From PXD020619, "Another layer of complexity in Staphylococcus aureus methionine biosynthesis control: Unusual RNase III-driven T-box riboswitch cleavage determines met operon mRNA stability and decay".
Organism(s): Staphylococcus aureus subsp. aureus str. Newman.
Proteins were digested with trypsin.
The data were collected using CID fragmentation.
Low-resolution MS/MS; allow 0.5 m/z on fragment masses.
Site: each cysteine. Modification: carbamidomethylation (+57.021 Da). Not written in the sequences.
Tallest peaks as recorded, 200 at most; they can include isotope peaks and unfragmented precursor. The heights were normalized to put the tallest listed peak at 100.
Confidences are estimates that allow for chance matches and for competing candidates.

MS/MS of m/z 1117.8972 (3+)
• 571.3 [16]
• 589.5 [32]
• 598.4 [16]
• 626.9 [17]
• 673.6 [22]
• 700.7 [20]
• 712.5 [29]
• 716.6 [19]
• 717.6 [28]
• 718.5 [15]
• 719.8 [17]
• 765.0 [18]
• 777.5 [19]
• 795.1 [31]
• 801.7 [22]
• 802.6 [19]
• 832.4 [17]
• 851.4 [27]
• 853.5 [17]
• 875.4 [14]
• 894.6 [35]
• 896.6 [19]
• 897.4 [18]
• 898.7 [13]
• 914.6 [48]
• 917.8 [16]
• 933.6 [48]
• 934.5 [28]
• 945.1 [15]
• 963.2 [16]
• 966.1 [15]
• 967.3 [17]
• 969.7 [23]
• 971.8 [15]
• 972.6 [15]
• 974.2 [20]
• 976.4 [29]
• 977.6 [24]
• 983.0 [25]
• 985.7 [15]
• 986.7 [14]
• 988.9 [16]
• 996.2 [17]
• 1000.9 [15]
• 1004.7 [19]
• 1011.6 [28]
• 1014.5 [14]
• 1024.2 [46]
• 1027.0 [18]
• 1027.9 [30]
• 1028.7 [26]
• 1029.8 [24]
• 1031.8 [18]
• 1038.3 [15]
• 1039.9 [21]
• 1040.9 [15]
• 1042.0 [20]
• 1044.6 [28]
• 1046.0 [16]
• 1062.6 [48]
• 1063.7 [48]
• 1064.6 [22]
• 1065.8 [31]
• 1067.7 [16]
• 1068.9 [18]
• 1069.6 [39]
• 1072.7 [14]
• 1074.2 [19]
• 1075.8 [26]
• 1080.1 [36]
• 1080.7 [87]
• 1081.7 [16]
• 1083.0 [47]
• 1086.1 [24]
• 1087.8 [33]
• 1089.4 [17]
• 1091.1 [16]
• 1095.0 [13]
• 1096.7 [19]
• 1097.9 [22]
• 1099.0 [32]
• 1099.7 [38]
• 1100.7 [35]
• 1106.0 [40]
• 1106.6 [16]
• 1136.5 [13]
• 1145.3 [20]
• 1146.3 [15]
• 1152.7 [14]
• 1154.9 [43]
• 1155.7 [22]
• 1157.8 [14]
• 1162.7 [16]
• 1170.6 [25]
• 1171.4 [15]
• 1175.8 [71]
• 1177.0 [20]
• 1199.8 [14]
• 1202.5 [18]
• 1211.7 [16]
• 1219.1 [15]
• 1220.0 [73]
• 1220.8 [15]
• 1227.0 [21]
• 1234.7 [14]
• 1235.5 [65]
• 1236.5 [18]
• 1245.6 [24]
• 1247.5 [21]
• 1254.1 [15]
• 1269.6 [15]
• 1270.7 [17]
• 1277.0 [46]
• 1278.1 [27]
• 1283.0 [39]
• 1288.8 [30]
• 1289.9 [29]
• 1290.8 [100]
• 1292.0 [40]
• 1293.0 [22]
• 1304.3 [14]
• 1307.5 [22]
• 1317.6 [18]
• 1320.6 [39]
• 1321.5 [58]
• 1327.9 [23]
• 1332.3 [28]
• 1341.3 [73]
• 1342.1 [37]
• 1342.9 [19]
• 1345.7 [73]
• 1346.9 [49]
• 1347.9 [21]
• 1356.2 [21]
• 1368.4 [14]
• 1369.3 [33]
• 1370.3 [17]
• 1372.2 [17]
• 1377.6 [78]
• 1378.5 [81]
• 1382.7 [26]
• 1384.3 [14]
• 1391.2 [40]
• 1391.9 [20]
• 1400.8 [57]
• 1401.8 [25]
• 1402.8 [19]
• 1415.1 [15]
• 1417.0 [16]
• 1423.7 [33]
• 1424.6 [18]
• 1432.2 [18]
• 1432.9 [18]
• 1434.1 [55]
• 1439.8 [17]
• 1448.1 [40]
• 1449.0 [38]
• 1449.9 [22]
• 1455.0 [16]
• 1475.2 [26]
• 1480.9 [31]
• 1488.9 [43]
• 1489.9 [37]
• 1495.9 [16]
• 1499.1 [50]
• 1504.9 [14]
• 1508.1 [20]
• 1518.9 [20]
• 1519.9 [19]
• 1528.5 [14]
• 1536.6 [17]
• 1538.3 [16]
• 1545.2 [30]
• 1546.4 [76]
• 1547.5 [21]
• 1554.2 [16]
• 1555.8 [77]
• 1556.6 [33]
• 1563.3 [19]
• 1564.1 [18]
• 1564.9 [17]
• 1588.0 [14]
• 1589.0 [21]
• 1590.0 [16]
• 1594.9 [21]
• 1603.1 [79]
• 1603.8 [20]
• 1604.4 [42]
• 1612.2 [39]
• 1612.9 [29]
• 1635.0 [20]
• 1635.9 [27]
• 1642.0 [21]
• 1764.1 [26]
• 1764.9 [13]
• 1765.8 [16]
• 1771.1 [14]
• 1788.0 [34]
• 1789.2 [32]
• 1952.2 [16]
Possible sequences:
1. KLNEINSDIQNMYAENQ[Deamidated]GLLETDKTIIDK	55%
2. KLNEINSDIQNMYAEN[Deamidated]QGLLETDKTIIDK	35%
The peaks do not settle the modification site.
Protein match: Uncharacterized protein (NWMN_2444, A0A0H3KIY0)
Protein positions: 30-58
Neutral mass: 3350.670 Da
Peak annotations, assuming the first: 589.5: y5, 598.4: b5, 712.5: b6, 717.6: y6, 718.5: y6 M+1, 795.1: y14^2, 896.6: b8-H2O, 914.6: b8, 933.6: y8, 934.5: y8 M+1, 1044.6: y9-H2O, 1062.6: y9, 1099.0: y19^2, 1175.8: y10, 1177.0: y10 M+1, 1220.0: y21^2, 1277.0: y22^2, 1288.8: y11, 1289.9: y11 M+1, 1320.6: y23^2, 1327.9: y12-H2O, 1377.6: y24^2, 1400.8: b12, 1401.8: b12 M+1, 1432.9: b25^2, 1434.1: y25^2, 1499.1: y26^2, 1555.8: y27^2, 1589.0: y14, 1590.0: y14 M+1, 1612.2: y28^2